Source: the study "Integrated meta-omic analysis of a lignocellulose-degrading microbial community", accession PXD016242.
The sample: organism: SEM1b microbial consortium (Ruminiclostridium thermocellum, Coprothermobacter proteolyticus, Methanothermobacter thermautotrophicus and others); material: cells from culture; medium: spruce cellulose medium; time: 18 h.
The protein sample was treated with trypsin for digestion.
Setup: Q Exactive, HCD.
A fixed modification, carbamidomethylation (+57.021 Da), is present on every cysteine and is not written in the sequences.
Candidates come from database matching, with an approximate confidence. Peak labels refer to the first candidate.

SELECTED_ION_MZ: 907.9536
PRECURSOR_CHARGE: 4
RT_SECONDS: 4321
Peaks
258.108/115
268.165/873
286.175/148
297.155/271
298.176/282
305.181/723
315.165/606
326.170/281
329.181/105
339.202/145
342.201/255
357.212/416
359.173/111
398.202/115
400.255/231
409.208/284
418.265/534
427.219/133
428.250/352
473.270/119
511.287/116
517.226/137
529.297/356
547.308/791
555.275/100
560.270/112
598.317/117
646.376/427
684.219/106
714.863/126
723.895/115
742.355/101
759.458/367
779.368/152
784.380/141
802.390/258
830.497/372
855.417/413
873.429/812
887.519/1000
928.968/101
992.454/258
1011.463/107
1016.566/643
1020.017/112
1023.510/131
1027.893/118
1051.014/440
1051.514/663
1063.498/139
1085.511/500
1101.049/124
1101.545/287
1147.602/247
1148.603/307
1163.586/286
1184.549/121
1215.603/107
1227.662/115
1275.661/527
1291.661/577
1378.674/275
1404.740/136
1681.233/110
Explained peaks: no ion series assigned
Best match: no confident match